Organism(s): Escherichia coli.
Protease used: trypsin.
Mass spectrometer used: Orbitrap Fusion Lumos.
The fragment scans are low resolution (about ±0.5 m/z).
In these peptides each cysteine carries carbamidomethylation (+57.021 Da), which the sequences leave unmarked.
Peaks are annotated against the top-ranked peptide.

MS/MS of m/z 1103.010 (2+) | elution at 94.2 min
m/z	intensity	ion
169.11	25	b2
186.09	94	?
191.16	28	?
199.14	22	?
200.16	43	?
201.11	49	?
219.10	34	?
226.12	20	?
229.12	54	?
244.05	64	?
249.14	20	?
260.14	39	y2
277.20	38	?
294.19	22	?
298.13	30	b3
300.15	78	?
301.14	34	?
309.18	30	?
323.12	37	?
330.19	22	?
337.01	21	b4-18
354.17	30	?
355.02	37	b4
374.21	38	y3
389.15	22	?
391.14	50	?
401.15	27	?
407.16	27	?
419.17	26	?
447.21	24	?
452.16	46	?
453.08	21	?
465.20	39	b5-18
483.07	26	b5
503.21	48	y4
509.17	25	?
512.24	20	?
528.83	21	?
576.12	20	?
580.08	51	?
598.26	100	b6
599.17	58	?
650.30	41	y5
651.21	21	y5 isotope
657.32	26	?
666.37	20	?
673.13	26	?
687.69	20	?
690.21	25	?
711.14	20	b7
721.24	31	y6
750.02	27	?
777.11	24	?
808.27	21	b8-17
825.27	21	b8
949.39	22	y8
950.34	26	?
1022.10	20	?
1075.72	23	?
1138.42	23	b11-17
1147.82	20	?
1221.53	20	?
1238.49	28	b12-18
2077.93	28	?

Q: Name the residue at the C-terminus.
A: K = lysine.

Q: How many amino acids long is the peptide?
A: The peptide is 20 residues long.

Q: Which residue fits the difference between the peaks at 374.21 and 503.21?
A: The difference is 129.00, which corresponds to glutamate (E), residue mass 129.04.

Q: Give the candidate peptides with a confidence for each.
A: [Gln->pyro-Glu]-QGEGKDLNNESTPMAFENIK - secure

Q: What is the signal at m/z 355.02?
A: m/z 355.02 is due to b4, that is, the first 4 residues (QGEG), charge 1+.

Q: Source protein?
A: Uncharacterized lipoprotein YdcL (ydcL, P64452), residues 185 to 204.

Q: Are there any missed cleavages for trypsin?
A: No cut occurred after K5, so the count is 1.

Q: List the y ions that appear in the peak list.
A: y2, y3, y4, y5, y6 and y8.